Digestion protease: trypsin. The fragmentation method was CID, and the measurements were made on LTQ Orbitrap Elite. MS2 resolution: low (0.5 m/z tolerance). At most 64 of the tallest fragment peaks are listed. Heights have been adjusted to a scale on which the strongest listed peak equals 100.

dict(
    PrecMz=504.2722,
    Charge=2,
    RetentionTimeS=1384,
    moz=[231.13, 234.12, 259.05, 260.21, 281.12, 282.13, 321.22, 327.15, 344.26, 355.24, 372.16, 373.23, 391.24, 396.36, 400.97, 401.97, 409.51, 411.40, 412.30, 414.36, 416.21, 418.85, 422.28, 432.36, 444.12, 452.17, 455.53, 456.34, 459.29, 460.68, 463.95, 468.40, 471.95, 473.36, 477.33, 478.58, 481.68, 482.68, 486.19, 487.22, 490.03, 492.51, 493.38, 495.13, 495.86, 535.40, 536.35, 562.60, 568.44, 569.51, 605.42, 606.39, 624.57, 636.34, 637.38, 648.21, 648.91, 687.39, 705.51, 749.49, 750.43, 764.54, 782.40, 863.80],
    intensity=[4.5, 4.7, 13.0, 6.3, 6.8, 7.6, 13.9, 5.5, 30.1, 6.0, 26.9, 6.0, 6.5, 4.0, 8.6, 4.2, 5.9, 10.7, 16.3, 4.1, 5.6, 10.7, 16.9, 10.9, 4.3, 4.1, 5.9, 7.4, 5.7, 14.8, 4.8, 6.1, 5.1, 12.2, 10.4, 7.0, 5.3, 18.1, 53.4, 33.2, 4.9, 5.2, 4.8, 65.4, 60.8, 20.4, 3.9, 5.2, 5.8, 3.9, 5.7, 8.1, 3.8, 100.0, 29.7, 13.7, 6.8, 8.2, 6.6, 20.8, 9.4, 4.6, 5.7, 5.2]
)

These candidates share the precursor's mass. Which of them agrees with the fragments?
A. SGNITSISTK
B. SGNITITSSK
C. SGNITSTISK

B - SGNITITSSK. Matching the b and y ions to the spectrum gives 9 for A, 13 for B and 10 for C.

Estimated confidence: very strong
Annotation:
| m/z | ion |
|---|---|
| 231.13 | a3 |
| 234.12 | y2 |
| 259.05 | b3 |
| 321.22 | y3 |
| 344.26 | a4 |
| 355.24 | b4-NH3 |
| 372.16 | b4 |
| 373.23 | b4 13C |
| 422.28 | y4 |
| 432.36 | y8²⁺ |
| 456.34 | b5-NH3 |
| 473.36 | b5 |
| 495.13 | precursor-H2O²⁺ |
| 535.40 | y5 |
| 536.35 | y5 13C |
| 568.44 | b6-H2O |
| 636.34 | y6 |
| 637.38 | y6 13C |
| 687.39 | b7 |
| 749.49 | y7 |
| 750.43 | y7 13C |